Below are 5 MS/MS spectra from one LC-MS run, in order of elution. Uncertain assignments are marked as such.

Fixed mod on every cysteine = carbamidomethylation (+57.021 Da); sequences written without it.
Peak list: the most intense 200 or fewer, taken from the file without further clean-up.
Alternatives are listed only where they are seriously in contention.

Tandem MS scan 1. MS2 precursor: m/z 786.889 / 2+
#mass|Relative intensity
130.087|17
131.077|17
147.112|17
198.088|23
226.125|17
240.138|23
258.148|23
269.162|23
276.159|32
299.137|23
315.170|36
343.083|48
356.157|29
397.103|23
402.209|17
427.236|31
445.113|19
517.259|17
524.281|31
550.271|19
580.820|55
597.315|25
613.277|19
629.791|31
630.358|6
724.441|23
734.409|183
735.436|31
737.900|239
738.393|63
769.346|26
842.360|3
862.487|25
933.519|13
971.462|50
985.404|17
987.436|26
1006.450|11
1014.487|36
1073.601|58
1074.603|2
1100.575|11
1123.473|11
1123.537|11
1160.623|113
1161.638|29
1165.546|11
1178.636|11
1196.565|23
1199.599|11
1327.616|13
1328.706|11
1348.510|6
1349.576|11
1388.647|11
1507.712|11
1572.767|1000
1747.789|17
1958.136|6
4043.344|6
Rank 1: GSAVSAS(ph)AKPLFTEK
Chance of being right: 0.65
Other possibilities: GSAVS(ph)ASAKPLFTEK (confidence 0.30)
Localization is not certain.
Fragment ions for the first candidate:
y1 147.112
y2 276.159
y4 524.281
y6 734.409
y7 862.487
b4 315.170
b12 1196.565
y1-NH3 130.087
y2-H2O 258.148
y10-H3PO4 1073.601
y11-H3PO4 1160.623
y11-H3PO4 2+ 580.820
y12-H3PO4 2+ 630.358
b3-H2O 198.088
b14-H3PO4 1328.706
parent-H3PO4 2+ 737.900
parent 1572.767
y10-H3PO4 iso1 1074.603

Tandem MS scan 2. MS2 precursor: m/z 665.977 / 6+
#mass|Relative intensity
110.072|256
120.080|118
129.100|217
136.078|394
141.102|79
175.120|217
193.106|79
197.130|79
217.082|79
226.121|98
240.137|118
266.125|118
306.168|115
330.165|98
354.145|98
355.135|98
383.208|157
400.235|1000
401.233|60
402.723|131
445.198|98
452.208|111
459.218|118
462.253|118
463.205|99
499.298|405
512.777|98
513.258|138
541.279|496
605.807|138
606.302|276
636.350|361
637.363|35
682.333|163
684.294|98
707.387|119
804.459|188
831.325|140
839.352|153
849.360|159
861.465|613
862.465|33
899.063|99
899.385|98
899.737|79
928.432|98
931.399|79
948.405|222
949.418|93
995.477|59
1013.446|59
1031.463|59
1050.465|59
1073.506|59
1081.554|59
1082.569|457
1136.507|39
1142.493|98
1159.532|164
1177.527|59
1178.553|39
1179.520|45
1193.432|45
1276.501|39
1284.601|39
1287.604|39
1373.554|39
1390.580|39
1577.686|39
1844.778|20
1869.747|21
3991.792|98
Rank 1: ESHHQTEVTQKPVFDHQDSFSNDSEGYGPAHVPQR
Chance of being right: 0.90
Monoisotopic mass: 3989.7953 Da
Share of listed intensity explained: 61%
Fragment ions:
y1 175.120
y3 400.235
y4 499.298
y5 636.350
y6 707.387
y7 804.459
y7 2+ 402.723
y8 861.465
y9 2+ 512.777
y10 1081.554
y10 2+ 541.279
y11 2+ 605.807
b2 217.082
b3 354.145
b7 849.360
b8 948.405
b10 1177.527
y3-NH3 383.208
b7-H2O 831.325
b8-NH3 931.399
b9-H2O 1031.463
b10-H2O 1159.532
b11-H2O 1287.604
int(PV) 197.130
int(PQ) 226.121
int(HQ) 266.125
int(TEV) 330.165
imm. H 110.072
imm. F 120.080
imm. Y 136.078
y8 iso1 862.465

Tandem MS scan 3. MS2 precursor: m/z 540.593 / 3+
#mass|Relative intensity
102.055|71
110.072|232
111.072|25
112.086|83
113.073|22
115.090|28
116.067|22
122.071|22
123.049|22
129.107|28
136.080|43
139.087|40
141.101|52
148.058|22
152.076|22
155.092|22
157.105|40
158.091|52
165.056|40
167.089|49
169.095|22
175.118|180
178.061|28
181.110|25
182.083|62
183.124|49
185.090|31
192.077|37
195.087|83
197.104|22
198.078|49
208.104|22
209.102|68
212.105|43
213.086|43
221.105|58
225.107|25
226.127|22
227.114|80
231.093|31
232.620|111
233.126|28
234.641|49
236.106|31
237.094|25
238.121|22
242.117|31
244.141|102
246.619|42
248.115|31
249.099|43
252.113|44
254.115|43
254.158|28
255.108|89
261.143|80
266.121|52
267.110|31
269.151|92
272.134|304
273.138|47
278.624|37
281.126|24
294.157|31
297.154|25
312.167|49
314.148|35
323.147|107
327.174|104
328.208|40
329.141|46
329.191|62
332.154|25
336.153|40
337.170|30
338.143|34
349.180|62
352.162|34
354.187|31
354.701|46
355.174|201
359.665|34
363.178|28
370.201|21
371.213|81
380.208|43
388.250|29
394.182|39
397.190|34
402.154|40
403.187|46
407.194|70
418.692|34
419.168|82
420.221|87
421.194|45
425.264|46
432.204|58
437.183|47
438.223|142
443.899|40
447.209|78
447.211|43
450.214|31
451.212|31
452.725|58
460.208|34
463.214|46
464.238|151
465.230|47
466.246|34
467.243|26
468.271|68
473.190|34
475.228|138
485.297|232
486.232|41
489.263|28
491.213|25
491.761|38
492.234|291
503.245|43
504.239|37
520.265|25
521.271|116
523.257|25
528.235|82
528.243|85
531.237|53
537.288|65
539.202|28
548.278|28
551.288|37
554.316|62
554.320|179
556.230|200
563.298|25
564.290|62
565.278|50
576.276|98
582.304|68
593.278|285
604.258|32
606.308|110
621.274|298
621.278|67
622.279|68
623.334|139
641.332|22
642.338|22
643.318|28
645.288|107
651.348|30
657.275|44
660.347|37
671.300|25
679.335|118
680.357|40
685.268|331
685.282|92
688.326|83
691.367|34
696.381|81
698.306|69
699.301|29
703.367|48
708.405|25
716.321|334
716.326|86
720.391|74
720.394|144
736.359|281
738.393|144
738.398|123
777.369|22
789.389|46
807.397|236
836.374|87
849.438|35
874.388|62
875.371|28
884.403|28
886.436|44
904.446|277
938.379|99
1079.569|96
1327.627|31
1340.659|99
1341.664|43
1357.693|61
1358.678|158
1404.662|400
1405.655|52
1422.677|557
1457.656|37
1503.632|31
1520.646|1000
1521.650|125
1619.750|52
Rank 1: AHGHGANAPAGGTTASSR
Chance of being right: 0.99
Monoisotopic mass: 1618.7560 Da
Share of listed intensity explained: 22%
Fragment ions:
y1 175.118
y3 349.180
y4 420.221
y5 521.271
y7 679.335
y8 736.359
y9 807.397
y10 904.446
y10 2+ 452.725
b2 209.102
b3 266.121
b4 403.187
b5 460.208
b6 531.237
b7 645.288
b7 2+ 323.147
b8 716.321
b9 2+ 407.194
b10 884.403
y1-NH3 158.091
y2-H2O 244.141
y3-NH3 332.154
y5-NH3 504.239
y9-H2O 789.389
y10-H2O 886.436
b3-H2O 248.115
b8-H2O 698.306
b12-NH3 2+ 491.213
b16-NH3 2+ 671.300
a2 181.110
a6 503.245
a8 688.326
parent 1619.750
int(APAG) 297.154
int(GANA) 314.148
imm. H 110.072
imm. R-NH3 112.086

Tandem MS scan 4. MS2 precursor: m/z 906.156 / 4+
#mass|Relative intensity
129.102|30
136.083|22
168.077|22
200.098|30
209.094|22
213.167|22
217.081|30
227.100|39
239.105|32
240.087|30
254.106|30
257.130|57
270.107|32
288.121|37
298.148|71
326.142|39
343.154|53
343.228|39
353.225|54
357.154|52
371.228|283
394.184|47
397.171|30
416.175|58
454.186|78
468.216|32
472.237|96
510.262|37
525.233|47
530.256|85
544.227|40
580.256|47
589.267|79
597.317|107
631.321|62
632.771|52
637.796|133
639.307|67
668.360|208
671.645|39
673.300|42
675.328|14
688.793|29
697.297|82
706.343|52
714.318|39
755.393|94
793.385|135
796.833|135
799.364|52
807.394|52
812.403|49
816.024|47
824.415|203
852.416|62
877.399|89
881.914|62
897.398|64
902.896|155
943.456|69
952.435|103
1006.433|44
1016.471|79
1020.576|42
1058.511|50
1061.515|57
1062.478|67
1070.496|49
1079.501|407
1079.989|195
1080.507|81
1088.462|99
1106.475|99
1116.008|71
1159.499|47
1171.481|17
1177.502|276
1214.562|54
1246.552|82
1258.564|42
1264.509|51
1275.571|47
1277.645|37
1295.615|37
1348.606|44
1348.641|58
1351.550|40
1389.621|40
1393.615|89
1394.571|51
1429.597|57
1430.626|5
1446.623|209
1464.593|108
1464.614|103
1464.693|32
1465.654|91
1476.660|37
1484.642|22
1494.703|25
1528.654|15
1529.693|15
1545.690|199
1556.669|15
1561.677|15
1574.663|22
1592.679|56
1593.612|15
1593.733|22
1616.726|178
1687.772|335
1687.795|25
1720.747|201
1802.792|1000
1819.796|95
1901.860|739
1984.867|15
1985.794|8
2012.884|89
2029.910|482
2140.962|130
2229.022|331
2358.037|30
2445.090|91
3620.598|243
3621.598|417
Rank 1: KIEPEASS(ph)PSASEAQQVDAAVGDTDDNRYTSFR
Chance of being right: 0.95
Monoisotopic mass: 3620.5904 Da
Share of listed intensity explained: 70%
Fragment ions:
y4 510.262
y7 943.456
y7 2+ 472.237
y8 1058.511
y10 2+ 637.796
y11 1389.621
y12 1446.623
y13 1545.690
y14 1616.726
y15 1687.772
y16 1802.792
y17 1901.860
y18 2029.910
y19 2+ 1079.501
y20 2229.022
y21 2358.037
y22 2445.090
y23 2+ 1258.564
b3 371.228
b5 597.317
b6 668.360
b7 755.393
b10 1106.475
b11 1177.502
b11 2+ 589.267
b12 2+ 632.771
b13 1393.615
b13 2+ 697.297
b14 1464.614
b15 1592.679
b15 2+ 796.833
b16 1720.747
b17 1819.796
b29 2+ 1556.669
y6-NH3 812.403
y12-NH3 1429.597
y13-NH3 1528.654
y18-NH3 2012.884
y19-NH3 2140.962
y19-H2O 2+ 1070.496
b3-H2O 353.225
b8-H3PO4 824.415
b10-H2O 1088.462
b11-H2O 1159.499
b11-H2O 2+ 580.256
b12-H2O 1246.552
b13-H3PO4 1295.615
b13-NH3 2+ 688.793
b15-H3PO4 1494.703
b15-H2O 1574.663
b21-NH3 2+ 1079.989
a3 343.228
parent 3621.598
int(SE) 217.081
int(EP) 227.100
int(EAS-H2O) 270.107
int(EAS) 288.121
int(SEAQ) 416.175

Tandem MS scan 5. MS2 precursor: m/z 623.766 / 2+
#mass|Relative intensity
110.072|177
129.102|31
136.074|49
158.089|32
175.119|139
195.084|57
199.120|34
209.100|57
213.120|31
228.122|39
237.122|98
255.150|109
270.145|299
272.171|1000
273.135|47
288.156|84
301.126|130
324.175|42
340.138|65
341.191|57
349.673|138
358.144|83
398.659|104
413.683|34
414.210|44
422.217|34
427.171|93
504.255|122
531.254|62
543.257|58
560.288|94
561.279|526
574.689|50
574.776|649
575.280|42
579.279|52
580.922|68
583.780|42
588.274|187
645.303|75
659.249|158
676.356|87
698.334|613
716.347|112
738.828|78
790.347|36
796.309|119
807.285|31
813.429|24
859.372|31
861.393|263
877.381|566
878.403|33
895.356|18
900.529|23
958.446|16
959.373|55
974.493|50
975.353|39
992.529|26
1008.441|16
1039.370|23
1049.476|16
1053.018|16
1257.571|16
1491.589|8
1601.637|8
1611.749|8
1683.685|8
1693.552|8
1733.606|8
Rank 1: SSLYHGYS(ph)PR
Chance of being right: 0.99
Monoisotopic mass: 1245.5180 Da
Share of listed intensity explained: 78%
Fragment ions:
y1 175.119
y2 272.171
y5 659.249
y6 796.309
y6 2+ 398.659
y7 959.373
b3 288.156
b5 588.274
b6 645.303
b8 975.353
y1-NH3 158.089
y2-NH3 255.150
y3-H3PO4 341.191
y4-H3PO4 504.255
y5-H3PO4 561.279
y6-H3PO4 698.334
y6-H3PO4 2+ 349.673
y7-H3PO4 861.393
y8-H3PO4 974.493
y9-H3PO4 2+ 531.254
b3-H2O 270.145
b7-H2O 790.347
b8-H3PO4 877.381
parent-H3PO4 2+ 574.776
int(YH-CO) 273.135
int(YH) 301.126
int(LYH) 414.210
imm. H 110.072
imm. Y 136.074
parent-H3PO4 2+ iso1 575.280

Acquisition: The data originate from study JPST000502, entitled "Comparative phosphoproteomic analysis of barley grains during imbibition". Experimental condition: organism: Hordeum vulgare; strain: Golden Promise; material: embryo; extract: phosphopeptide enrichment (HAMMOC, titania). The proteins underwent trypsin digestion. Data were collected on TripleTOF 5600.